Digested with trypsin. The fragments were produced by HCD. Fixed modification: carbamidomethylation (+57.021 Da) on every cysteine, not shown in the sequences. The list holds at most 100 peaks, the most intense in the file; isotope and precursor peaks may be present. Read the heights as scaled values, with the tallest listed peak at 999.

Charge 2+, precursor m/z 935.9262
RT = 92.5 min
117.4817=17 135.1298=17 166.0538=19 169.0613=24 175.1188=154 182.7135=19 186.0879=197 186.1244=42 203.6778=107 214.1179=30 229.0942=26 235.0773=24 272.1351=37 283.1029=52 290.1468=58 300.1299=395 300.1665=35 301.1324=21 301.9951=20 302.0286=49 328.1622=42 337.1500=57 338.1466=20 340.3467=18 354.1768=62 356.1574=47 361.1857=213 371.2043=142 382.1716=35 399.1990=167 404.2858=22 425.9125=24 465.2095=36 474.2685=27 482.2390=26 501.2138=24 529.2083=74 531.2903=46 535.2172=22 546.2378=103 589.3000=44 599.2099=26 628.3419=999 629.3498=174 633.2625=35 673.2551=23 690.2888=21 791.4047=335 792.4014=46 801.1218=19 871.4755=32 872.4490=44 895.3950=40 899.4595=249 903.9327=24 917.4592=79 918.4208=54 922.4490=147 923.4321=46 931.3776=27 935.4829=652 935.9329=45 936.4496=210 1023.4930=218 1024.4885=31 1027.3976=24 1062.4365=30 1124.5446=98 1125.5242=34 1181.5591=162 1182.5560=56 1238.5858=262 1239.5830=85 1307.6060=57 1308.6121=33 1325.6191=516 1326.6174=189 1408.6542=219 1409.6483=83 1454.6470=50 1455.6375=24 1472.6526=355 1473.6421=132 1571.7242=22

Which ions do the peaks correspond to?
y1 at 175.1188, y2 at 290.1468, y3 at 361.1857, y4 at 474.2685, y5 at 531.2903, y6 at 628.3419, y7 at 791.4047, y8 at 922.4490, y9 at 1023.4930, y10 at 1124.5446, y11 at 1181.5591, y12 at 1238.5858, y13 at 1325.6191, y14 at 1472.6526, y15 at 1571.7242, b2 at 186.0879, b3 at 300.1299, b4 at 399.1990, b5 at 546.2378, b6 at 633.2625, b7 at 690.2888, y13-H2O at 1307.6060, y14-CH4SO at 1408.6542, y14-H2O at 1454.6470, b2-NH3 at 169.0613, b3-NH3 at 283.1029, b4-NH3 at 382.1716, b5-CH4SO at 482.2390, b5-NH3 at 529.2083, b11-H2O at 1062.4365, a3 at 272.1351, a4 at 371.2043, precursor-CH4SO²⁺ at 903.9327, precursor²⁺ at 935.9329, int NV-CO at 186.1244, int NV at 214.1179, int NN at 229.0942, int M[Oxidation]S at 235.0773, int NNV at 328.1622, b3 iso1 at 301.1324, y6 iso1 at 629.3498, y7 iso1 at 792.4014, y9 iso1 at 1024.4885, y11 iso1 at 1182.5560, y12 iso1 at 1239.5830, y13-H2O iso1 at 1308.6121, y13 iso1 at 1326.6174, y14-CH4SO iso1 at 1409.6483

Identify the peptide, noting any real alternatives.
ANNVM[Oxidation]SGGTTMYPGIADR (0.99)

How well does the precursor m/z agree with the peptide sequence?
The deviation from the calculated m/z of 935.9247 is +1.6 ppm.

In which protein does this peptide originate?
Actin, alpha skeletal muscle (ACTA1, P68133), residues 297 to 314.